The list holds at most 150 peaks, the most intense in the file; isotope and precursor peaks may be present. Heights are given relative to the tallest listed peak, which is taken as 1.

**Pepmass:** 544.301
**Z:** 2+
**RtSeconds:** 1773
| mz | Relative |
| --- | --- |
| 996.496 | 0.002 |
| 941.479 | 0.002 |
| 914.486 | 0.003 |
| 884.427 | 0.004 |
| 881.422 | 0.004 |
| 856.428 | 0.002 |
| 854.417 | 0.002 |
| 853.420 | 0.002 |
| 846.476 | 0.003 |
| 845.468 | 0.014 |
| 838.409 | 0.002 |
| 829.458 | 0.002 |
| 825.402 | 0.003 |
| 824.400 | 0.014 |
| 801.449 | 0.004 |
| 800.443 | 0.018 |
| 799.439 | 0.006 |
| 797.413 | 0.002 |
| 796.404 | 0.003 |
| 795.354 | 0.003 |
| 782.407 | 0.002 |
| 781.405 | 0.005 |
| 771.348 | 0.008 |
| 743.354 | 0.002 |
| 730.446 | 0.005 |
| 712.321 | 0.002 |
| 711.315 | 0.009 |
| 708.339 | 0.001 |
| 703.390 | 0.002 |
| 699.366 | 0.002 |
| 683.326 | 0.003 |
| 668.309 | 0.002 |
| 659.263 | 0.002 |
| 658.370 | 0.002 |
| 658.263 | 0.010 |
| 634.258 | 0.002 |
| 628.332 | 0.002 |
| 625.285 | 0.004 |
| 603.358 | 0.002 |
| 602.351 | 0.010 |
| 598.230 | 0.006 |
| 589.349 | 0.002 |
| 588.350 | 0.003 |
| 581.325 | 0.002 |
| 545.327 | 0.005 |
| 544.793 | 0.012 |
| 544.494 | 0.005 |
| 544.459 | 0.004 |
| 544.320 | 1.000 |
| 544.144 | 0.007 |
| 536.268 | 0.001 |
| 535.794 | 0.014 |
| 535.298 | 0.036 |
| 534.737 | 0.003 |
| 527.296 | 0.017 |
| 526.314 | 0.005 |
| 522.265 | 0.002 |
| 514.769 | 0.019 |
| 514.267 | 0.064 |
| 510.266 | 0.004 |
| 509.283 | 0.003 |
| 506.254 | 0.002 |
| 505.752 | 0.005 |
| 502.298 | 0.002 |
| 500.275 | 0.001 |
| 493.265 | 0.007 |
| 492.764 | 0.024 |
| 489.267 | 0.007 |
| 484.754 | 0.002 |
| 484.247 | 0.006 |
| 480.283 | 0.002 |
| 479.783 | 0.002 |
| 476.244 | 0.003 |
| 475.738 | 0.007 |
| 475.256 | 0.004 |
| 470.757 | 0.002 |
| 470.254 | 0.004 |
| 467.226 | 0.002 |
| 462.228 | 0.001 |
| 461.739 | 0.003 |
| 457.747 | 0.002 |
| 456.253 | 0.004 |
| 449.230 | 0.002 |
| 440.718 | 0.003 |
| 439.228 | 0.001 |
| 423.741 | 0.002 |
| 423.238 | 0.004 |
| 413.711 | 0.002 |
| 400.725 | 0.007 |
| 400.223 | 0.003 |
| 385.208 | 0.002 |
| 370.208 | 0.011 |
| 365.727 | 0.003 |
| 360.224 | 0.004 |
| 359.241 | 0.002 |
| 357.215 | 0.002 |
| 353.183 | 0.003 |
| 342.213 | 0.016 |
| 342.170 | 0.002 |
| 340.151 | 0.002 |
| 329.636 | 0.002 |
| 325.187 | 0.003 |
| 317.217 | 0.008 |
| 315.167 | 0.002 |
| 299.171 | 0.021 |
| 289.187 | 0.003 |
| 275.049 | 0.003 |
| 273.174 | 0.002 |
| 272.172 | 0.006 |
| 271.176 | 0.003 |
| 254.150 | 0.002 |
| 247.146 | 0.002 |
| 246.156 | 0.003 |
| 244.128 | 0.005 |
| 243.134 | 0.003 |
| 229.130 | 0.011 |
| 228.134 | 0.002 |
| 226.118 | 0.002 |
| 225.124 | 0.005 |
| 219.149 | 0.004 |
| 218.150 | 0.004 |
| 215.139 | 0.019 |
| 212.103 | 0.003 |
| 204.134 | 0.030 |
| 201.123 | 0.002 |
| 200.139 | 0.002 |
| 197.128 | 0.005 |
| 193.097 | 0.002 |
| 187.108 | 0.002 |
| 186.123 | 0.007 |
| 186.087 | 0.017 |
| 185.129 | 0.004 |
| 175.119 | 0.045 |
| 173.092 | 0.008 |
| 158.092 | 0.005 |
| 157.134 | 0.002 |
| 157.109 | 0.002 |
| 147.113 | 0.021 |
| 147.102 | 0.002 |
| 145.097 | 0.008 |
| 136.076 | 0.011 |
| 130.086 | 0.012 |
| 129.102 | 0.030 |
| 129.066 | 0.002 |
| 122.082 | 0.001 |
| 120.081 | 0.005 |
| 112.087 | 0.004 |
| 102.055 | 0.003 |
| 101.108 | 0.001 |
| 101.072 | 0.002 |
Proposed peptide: EIDKLEAAAK (very strong, 99%)
Modified residues: none; Formula: C47H82N12O17; Explained intensity: 12%; Measured neutral mass: 1086.587 Da; Order not shown by the fragments: none
Marked peaks: 147.113 -> y1 | 218.150 -> y2 | 289.187 -> y3 | 360.224 -> y4 | 489.267 -> y5 | 602.351 -> y6 | 730.446 -> y7 | 365.727 -> y7^2 | 845.468 -> y8 | 423.238 -> y8^2 | 479.783 -> y9^2 | 243.134 -> b2 | 129.102 -> y1-H2O | 130.086 -> y1-NH3 | 200.139 -> y2-H2O | 201.123 -> y2-NH3 | 271.176 -> y3-H2O | 342.213 -> y4-H2O | 357.215 -> y7-NH3^2 | 225.124 -> b2-H2O | 340.151 -> b3-H2O | 581.325 -> b5-H2O | 781.405 -> b7-H2O | 102.055 -> a1 | 215.139 -> a2 | 535.298 -> parent-H2O^2 | 385.208 -> internal-LEAA | 101.108 -> imm. K | 423.741 -> y8^2+i | 480.283 -> y9^2+i | 603.358 -> y6+i | 782.407 -> b7-H2O+i | 846.476 -> y8+i

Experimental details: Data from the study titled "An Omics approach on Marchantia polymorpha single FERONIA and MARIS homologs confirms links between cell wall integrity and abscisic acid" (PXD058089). The material is from Marchantia polymorpha. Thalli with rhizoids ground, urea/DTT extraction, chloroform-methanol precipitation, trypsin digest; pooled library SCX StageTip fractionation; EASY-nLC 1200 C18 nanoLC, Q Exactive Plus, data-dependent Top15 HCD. Sample details: run type: fraction series; material: thallus with rhizoids; pooled conditions: Tak-1, Tak-2, Mpfer-1, Mpmri-1; extract: strong cation exchange fractionation; fraction: SCX fraction 6. Proteolysis: trypsin. Which instrument and fragmentation? Q Exactive Plus and HCD.